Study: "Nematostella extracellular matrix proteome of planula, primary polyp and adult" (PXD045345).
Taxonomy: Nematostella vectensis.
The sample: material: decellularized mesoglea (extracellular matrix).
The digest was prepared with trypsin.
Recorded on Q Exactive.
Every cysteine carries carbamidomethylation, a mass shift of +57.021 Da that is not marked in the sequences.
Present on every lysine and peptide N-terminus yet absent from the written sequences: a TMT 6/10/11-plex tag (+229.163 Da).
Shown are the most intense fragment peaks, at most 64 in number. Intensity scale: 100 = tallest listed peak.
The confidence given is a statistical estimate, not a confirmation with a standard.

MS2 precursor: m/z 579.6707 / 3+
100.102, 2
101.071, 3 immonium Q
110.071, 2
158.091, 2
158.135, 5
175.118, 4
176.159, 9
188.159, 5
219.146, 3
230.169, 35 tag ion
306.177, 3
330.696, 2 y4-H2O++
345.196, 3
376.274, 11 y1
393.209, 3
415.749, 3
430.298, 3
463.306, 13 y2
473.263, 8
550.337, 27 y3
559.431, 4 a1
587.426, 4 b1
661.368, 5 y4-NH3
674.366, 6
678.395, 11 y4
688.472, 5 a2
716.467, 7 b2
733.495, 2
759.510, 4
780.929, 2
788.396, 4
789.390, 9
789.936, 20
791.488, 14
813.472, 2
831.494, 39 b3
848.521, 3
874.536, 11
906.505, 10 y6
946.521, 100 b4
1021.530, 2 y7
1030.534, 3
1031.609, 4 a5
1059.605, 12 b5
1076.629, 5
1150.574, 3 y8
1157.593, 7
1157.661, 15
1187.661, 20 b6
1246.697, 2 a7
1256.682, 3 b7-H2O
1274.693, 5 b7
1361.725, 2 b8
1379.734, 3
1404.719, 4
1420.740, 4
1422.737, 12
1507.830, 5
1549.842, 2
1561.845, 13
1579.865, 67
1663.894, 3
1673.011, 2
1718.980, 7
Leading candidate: KEDDLQSSK (prob. 99%)
Modifications: only the fixed ones
Molecular formula: C66[13C]12H132N15[15N]3O25
Calculated mass: 1735.9925 Da
Matched intensity: 54%
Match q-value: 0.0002
Neutral mass: 1735.990 Da
Residues whose order the peaks leave open: none